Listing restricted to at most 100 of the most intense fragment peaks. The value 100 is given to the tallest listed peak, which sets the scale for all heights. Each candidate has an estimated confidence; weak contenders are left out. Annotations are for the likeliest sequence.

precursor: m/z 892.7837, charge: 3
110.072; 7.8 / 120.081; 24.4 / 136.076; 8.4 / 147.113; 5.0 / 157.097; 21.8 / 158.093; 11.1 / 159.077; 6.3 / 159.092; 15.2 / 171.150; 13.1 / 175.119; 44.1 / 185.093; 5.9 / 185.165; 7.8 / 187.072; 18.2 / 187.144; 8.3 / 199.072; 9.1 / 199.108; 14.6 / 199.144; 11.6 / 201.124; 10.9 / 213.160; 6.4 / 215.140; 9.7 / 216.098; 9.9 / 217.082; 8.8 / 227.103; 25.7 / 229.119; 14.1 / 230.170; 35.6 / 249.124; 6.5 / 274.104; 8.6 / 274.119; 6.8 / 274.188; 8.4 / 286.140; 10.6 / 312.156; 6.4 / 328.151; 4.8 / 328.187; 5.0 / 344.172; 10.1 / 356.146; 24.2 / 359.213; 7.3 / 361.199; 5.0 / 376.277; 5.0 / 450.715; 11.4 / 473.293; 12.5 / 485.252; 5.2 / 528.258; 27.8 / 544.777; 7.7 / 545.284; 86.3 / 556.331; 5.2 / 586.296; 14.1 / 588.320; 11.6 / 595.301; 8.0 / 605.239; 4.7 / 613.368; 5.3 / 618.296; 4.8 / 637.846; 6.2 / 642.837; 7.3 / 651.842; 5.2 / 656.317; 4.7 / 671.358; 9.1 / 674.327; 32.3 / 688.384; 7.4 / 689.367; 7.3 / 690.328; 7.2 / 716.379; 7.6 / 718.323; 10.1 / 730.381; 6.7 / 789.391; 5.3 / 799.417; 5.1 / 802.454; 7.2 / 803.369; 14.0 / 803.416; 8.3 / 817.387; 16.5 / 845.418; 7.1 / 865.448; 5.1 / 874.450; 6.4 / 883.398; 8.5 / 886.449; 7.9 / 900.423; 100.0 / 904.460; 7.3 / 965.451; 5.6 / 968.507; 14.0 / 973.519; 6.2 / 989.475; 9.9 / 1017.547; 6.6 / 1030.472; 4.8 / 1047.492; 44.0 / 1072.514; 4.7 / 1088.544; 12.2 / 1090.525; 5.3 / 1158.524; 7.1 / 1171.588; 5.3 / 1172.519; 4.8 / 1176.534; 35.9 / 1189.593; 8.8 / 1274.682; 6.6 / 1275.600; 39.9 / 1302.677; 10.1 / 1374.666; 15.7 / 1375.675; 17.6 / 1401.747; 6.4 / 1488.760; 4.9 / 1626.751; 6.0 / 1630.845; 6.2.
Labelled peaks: y1 175.119 | y2 361.199 | y4 545.284 | y5 674.327 | y6 803.369 | y7 900.423 | y7(2+) 450.715 | y8 1047.492 | y9 1176.534 | y10 1275.600 | y11 1374.666 | b2 157.097 | b3 286.140 | b7 973.519 | b8 1088.544 | b8(2+) 544.777 | b9 1189.593 | b9(2+) 595.301 | b10 1302.677 | b10(2+) 651.842 | b11 1401.747 | y1-17 158.093 | y2-17 344.172 | y4-17 528.258 | y5-18 656.317 | y7-17 883.398 | y8-17 1030.472 | y9-18 1158.524 | b9-18 1171.588 | b9-18(2+) 586.296 | b10-18(2+) 642.837 | a10 1274.682 | GE-28 internal 159.077 | VV-28 internal 171.150 | PS internal 185.093 | LV-28 internal 185.165 | GE internal 187.072 | TL-28 internal 187.144 | ES-18 internal 199.072 | PE-28 internal 199.108 | VV internal 199.144 | VE-28 internal 201.124 | LV internal 213.160 | TL internal 215.140 | SQ internal 216.098 | ES internal 217.082 | PE internal 227.103 | VE internal 229.119 | GES internal 274.104 | SW internal 274.119 | VVE internal 328.187 | PEE internal 356.146 | DK(+229.16) internal 473.293 | DK(+229.16)D internal 588.320 | SQDK(+229.16) internal 688.384 | DK(+229.16)DT internal 689.367 | QDK(+229.16)D internal 716.379 | immonium F 120.081 | immonium W 159.092 | cleaved tag 230.170 | y11 13C 1375.675
Putative IDs: {"VGESQDK(+229.16)DTLVVEFPEEPSWR": "very high"}
Chemical formula: C116[13C]4H183N28[15N]O40 | Calculated monoisotopic mass: 2675.3282 Da | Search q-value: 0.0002 | Residues the ladder does not order: V1-G2, S4-K7, P18-S19

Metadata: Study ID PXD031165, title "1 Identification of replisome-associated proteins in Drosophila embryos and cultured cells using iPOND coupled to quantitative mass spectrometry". Organism: Drosophila melanogaster. Recorded for this sample: extract: iPOND streptavidin pull-down of EdU-labelled nascent chromatin; multiplexed conditions: EdU pulse and thymidine chase replicates. Protein digestion was performed with trypsin. The technique used to fragment the peptides was HCD.